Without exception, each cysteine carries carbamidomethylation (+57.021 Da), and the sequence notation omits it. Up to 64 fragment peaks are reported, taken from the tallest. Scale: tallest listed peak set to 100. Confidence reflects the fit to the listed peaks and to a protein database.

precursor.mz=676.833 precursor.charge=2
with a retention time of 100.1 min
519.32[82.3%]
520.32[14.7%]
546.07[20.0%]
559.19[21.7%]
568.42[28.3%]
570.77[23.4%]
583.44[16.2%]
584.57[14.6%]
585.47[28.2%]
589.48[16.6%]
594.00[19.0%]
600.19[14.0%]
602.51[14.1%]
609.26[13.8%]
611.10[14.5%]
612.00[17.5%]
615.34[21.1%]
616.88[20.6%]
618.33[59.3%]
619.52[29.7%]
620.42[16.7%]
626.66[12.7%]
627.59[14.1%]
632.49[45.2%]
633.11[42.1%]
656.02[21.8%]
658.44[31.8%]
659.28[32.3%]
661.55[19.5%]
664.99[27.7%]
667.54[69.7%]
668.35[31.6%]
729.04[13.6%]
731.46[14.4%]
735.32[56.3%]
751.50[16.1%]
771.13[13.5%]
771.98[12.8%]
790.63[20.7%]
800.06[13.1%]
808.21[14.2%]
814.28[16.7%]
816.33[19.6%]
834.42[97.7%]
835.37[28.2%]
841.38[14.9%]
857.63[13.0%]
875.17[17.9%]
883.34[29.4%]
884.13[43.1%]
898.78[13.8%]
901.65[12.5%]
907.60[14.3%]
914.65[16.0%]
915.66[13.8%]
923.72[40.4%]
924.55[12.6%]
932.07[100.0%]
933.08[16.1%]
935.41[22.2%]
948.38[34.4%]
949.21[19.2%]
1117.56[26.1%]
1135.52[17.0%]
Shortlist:
* TFEEDIVTTVQA 90%
Formula: C59H93N13O23
Calculated mass: 1351.6507 Da
Backbone bonds with an ion: 5 of 11
Observed mass: 1351.651 Da
Peptide ends: one end was not made by the enzyme
Stretches of unproven order: T1-D5, T9-V10, Q11-A12
Fragment assignments: b7 834.42, y5 519.32, p-H2O²⁺ 667.54, y6 618.33, b6 735.32, y6 M+1 619.52, b7 M+1 835.37, b10-H2O 1117.56, b8 935.41, b7-H2O 816.33, b10 1135.52, y5 M+1 520.32, y7 731.46

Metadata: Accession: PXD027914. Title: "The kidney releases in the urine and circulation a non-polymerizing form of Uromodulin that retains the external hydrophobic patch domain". Species sampled: Homo sapiens. Conditions of this sample: method: Orbitrap Fusion Lumos, chymotrypsin digest, CID. Proteolysis: chymotrypsin. MS2 fragmentation method: CID. Fragment tolerance: 0.5 m/z.